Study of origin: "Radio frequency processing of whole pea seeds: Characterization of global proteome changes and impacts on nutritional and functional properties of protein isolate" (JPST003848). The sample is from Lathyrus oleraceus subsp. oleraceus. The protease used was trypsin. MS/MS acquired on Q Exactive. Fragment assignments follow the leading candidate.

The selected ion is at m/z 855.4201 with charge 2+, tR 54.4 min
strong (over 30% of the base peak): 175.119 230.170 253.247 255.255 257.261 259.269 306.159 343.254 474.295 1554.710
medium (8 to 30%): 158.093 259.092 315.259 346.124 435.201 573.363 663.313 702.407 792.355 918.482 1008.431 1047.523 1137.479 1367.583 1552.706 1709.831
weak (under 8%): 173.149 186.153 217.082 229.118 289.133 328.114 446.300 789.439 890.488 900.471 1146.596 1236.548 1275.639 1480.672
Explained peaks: 175.119 = y1 +R; 306.159 = y2 +M; 435.201 = y3 +E; 663.313 = y5 +VE; 792.355 = y6 +E; 1008.431 = y8 +SE; 1137.479 = y9 +E; 1236.548 = y10 +V; 1367.583 = y11 +M; 343.254 = b1 +(+229.16)-L; 474.295 = b2 +M; 573.363 = b3 +V; 702.407 = b4 +E; 789.439 = b5 +S; 918.482 = b6 +E; 1047.523 = b7 +E; 1146.596 = b8 +V; 1275.639 = b9 +E; 158.093 = y1-NH3; 289.133 = y2-NH3; 900.471 = b6-H2O; 315.259 = a1; 446.300 = a2; 890.488 = a6; 1709.831 = prec; 217.082 = int(ES); 229.118 = int(VE); 259.092 = int(EE); 328.114 = int(ESE-H2O); 346.124 = int(ESE); 230.170 = intact tag
Peptide matches:
* (+229.16)-LMVESEEVEEMR, very strong
Modifications: a TMT 6/10/11-plex tag on the N-terminus; Theoretical neutral mass: 1708.8215 Da; Cleavages seen: 11 of 11; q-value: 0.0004; Measured neutral mass: 1708.826 Da